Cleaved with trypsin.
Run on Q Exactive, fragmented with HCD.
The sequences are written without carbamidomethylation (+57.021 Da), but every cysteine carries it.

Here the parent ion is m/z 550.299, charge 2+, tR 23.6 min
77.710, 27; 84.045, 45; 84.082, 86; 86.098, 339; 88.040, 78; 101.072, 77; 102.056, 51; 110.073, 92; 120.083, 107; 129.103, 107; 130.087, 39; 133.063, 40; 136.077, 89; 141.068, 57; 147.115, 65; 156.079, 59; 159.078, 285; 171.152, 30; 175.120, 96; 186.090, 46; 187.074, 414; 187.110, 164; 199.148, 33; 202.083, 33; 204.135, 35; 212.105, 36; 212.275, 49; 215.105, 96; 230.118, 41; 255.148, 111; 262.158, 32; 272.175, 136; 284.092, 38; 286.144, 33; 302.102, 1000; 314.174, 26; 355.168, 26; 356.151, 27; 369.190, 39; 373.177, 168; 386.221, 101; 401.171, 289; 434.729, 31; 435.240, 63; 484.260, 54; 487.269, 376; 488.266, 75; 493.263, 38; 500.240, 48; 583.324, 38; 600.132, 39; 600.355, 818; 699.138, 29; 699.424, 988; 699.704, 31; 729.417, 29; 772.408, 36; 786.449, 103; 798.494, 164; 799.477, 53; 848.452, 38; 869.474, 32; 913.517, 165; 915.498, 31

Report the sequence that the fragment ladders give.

Neutral mass 1098.583 Da (precursor m/z 550.299, 2+).

y ions in order from the C-terminus, measured from water plus a proton (19.018):
y1 175.120: +156.102 = R
y2 272.175: +97.055 = P
y3 386.221: +114.046 = N
y4 487.269: +101.048 = T
y5 600.355: +113.086 = L/I
y6 699.424: +99.069 = V
y7 798.494: +99.070 = V
y8 913.517: +115.023 = D
Mass difference, last y ion to MH+: 186.07 = a gap consistent with W, or A + D, or E + G

The b series is read from the N-terminus and starts from a proton (1.007):
b 187.074: +186.067 = a gap consistent with W, or A + D, or E + G
b 302.102: +115.028 = D
b 401.171: +99.069 = V
b 500.240: +99.069 = V

These steps get as far as [gap 186.067]DVVLTNPR, leaving the gaps open. L is written for L/I.

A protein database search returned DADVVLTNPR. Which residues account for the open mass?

- DA: calculated 186.064, observed 186.067
Peptide mass: 1098.567 Da (calculated).

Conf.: 0.99
Peaks accounted for:
ion	m/z
L/I immonium	86.10
a1	88.04
a2	159.08
int. VV-CO	171.15
y1	175.12
b2	187.07
int. DV-CO	187.11
int. VV	199.15
int. NP	212.11
int. DV	215.11
y2-NH3	255.15
y2	272.18
b3-H2O	284.09
int. ADV	286.14
b3	302.10
int. DVV	314.17
y3-NH3	369.19
a4	373.18
y3	386.22
b4	401.17
y4	487.27
b5	500.24
y5-NH3	583.32
y5	600.36
y6	699.42
y7	798.49
y8	913.52